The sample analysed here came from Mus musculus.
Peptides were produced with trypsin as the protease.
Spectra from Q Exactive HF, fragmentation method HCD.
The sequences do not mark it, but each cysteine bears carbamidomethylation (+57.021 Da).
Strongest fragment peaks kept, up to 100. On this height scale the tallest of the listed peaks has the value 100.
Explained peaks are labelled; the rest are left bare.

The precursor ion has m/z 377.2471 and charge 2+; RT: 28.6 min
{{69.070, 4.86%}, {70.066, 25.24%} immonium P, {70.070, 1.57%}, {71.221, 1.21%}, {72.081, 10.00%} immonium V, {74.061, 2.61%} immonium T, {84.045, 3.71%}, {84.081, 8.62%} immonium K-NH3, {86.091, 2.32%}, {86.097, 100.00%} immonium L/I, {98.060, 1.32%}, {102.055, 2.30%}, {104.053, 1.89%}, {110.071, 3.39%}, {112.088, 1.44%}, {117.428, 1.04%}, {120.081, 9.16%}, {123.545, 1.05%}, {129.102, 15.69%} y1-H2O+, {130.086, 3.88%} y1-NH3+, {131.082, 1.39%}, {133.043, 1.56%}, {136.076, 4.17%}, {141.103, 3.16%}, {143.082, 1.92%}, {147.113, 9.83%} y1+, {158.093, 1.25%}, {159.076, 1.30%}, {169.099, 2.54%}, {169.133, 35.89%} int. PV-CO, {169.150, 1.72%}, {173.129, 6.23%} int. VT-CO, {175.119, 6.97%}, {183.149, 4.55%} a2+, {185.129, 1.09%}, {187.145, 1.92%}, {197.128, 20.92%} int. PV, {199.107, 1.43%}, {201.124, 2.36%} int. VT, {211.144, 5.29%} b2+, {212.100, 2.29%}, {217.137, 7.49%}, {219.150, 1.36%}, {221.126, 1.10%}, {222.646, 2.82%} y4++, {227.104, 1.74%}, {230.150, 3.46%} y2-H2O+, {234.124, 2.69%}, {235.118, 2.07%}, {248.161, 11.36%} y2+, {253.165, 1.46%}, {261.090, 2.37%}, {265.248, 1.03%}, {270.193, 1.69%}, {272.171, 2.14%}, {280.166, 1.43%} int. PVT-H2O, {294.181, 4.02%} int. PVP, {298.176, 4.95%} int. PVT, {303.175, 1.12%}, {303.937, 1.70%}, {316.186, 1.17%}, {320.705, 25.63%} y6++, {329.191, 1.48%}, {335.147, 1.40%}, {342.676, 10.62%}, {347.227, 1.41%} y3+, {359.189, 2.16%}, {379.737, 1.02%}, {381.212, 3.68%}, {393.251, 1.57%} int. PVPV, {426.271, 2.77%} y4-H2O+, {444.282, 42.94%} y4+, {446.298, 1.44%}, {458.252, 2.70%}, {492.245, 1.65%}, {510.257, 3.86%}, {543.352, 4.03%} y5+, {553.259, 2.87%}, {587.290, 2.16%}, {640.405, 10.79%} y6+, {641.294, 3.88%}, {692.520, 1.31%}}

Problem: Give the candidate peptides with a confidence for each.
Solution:
1. IPVPVTK | near certain

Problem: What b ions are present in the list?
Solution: b2.